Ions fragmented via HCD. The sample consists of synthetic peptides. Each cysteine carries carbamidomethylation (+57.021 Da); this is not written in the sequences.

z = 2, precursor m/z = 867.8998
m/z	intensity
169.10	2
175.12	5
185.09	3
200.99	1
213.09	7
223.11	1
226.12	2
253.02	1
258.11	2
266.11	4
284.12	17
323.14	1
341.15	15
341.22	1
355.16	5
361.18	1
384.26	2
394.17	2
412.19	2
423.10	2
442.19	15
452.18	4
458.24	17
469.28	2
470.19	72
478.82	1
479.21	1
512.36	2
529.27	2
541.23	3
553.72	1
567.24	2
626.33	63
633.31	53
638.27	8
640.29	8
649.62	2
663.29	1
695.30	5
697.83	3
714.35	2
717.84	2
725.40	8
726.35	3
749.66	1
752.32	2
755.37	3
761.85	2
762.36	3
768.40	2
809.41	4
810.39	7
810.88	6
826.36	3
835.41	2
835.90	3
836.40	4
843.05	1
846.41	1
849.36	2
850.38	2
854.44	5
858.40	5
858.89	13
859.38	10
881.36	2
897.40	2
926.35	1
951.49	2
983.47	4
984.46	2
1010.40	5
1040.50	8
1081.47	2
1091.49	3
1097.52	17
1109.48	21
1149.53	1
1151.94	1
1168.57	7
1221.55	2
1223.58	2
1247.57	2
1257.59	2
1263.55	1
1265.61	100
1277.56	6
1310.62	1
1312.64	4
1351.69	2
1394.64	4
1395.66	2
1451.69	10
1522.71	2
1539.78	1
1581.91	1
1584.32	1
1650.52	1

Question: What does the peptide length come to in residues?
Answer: A total of 18 residues.

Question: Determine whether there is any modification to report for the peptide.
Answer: Negative.

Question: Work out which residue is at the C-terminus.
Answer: Arginine (R)

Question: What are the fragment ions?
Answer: 175.12 = y1 +R | 361.18 = y3 +AD | 458.24 = y4 +P | 529.27 = y5 +A | 626.33 = y6 +P | 725.40 = y7 +V | 854.44 = y8 +E | 983.47 = y9 +E | 1040.50 = y10 +G | 1097.52 = y11 +G | 1168.57 = y12 +A | 1265.61 = y13 +P | 633.31 = y13(2+) | 1394.64 = y14 +E | 697.83 = y14(2+) | 1451.69 = y15 +G | 726.35 = y15(2+) | 1522.71 = y16 +A | 761.85 = y16(2+) | 810.39 = y17(2+) +P | 213.09 = b2 +DP | 284.12 = b3 +A | 341.15 = b4 +G | 470.19 = b5 +E | 567.24 = b6 +P | 638.27 = b7 +A | 695.30 = b8 +G | 752.32 = b9 +G | 881.36 = b10 +E | 1010.40 = b11 +E | 1109.48 = b12 +V | 1277.56 = b14 +PA | 266.11 = b3-H2O | 323.14 = b4-H2O | 452.18 = b5-H2O | 185.09 = a2 | 442.19 = a5 | 858.89 = precursor-H2O(2+) | 859.38 = precursor-NH3(2+) | 169.10 = internal PA | 226.12 = internal PAG | 258.11 = internal AGE | 355.16 = internal PAGE | 541.23 = internal PAGGEE

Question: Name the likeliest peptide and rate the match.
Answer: DPAGEPAGGEEVPAPADR
Match probability: 99%
Other candidates: none

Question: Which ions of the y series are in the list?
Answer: y1, y3, y4, y5, y6, y7, y8, y9, y10, y11, y12, y13, y14, y15, y16 and y17.

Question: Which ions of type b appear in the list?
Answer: b2, b3, b4, b5, b6, b7, b8, b9, b10, b11, b12 and b14.